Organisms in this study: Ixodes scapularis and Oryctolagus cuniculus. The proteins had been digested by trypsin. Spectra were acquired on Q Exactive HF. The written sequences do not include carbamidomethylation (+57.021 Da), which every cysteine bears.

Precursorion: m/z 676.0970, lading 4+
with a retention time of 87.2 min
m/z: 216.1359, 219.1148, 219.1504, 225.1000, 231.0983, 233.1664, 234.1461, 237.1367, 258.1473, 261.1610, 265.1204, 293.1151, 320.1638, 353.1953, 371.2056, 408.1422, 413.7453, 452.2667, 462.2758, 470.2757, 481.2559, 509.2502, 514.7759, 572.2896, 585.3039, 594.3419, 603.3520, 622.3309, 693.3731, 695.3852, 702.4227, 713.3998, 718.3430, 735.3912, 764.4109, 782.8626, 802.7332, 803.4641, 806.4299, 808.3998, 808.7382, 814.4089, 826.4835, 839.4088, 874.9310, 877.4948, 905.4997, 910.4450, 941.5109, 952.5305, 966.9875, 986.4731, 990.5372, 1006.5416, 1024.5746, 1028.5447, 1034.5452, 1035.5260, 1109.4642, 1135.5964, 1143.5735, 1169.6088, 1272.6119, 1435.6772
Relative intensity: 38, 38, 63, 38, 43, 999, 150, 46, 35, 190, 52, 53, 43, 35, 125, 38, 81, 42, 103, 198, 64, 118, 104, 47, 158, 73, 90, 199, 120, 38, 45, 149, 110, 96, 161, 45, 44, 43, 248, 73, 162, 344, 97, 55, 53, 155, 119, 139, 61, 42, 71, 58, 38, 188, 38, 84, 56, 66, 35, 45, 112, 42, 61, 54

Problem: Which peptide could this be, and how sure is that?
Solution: FISGLNHLAALEYEDSDIKDVHSK [0.99]

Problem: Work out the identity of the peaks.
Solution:
y2-H2O: 216.1359
internal HS: 225.1000
a2: 233.1664
y2: 234.1461
internal VH: 237.1367
internal ISG: 258.1473
b2: 261.1610
internal EY-CO: 265.1204
internal EY: 293.1151
y3-H2O: 353.1953
y3: 371.2056
internal YED: 408.1422
y7++: 413.7453
y4-H2O: 452.2667
y4: 470.2757
y9++: 514.7759
y10++: 572.2896
y5: 585.3039
y6-H2O: 695.3852
y6: 713.3998
y12++: 718.3430
y13++: 782.8626
y22+++: 814.4089
y7: 826.4835
y14++: 839.4088
y15++: 874.9310
y16++: 910.4450
y8: 941.5109
y17++: 966.9875
b18-NH3++: 986.4731
y9: 1028.5447
y18++: 1035.5260
y10: 1143.5735
y11: 1272.6119
y12: 1435.6772

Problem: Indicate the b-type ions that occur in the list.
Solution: b2.

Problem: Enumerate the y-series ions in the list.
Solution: y2, y3, y4, y5, y6, y7, y8, y9, y10, y11, y12, y13, y14, y15, y16, y17, y18 and y22.

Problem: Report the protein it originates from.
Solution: Putative vitellogenin-2 (A0A4D5RGL4, Ixodes scapularis), residues 319 to 342; number of other genes with the same peptide: 2.